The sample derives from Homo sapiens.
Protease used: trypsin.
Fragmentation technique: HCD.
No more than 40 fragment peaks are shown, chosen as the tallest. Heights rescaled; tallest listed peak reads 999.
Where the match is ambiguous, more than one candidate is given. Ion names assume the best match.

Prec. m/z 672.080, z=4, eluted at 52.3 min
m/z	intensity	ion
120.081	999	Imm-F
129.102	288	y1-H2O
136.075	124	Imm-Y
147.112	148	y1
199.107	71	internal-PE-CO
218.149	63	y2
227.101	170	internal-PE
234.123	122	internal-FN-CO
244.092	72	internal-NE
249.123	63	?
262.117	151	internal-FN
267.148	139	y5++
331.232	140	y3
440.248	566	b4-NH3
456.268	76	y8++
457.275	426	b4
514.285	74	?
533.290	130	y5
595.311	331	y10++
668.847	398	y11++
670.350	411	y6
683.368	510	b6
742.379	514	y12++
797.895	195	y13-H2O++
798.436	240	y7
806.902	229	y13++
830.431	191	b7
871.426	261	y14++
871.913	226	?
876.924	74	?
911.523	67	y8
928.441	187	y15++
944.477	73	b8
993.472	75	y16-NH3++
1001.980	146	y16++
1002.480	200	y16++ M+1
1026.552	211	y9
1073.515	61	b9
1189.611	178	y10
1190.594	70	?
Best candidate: KTLNPEFNEEFFYDIKHSDLAK (highly likely)
Modifications: none; Elemental formula: C124H181N29O38; Monoisotopic mass: 2684.3122 Da; Explained intensity: 94%; Cleavages seen: 16 of 21; From protein: Rabphilin-3A (RPH3A, Q9Y2J0); Residues: 611-632